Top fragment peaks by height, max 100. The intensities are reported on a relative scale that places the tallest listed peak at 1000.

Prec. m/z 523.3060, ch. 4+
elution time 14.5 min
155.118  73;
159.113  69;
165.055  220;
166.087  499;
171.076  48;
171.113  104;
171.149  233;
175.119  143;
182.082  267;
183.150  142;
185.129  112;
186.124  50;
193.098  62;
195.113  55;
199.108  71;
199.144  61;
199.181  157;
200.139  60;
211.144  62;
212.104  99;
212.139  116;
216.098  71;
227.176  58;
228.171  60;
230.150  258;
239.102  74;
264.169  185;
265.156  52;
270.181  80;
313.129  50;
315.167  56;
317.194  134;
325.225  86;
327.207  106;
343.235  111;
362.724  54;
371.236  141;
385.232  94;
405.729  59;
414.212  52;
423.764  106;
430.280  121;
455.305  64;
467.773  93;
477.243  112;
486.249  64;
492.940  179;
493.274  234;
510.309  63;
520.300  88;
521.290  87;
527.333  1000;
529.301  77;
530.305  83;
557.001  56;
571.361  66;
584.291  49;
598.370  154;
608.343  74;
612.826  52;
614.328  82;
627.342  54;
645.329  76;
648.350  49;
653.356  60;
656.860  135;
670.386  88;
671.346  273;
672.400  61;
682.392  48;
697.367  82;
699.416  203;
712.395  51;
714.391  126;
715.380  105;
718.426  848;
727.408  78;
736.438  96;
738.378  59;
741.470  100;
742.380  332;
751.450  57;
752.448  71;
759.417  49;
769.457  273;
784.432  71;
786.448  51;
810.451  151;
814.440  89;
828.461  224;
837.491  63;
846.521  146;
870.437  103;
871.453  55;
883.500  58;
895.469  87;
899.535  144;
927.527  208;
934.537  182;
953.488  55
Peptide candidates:
#1 TKLIERNTTVPTKKSQVF [99%]
Chemical formula: C93H160N26O28; Calculated mass: 2089.1895 Da; Intensity explained: 25%; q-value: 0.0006; Protein match: Chaperone protein DnaK (dnaK, A0A0K2GDF1); Protein positions: 404-421; Protein's organism: Nitrospira moscoviensis; Residues whose order the peaks leave open: T1-K2, I4-R6, N7-T9, K14-Q16
Annotated peaks:
166.087 → y1+
212.139 → b2-H2O+
230.150 → b2+
265.156 → y2+
315.167 → int SQV
325.225 → b3-H2O+
343.235 → b3+
362.724 → b6-NH3++
371.236 → b6++
467.773 → y8++
520.300 → b9-H2O++
529.301 → b9++
608.343 → y5+
670.386 → int PTKKSQ
718.426 → y6-H2O+
736.438 → y6+
741.470 → b6+
837.491 → y7+
934.537 → y8+

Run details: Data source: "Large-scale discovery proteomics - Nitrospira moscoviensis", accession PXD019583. The sample under study is from Nitrospira moscoviensis. Conditions of this sample: strain: M-1; genome: NZ_CP011801.1; material: cells; medium: NOB mineral salts medium with nitrite; setting: membrane bioreactor, steady state; extract: membrane protein fraction (DDM solubilised). Protein cleavage by chymotrypsin. Which instrument? Q Exactive.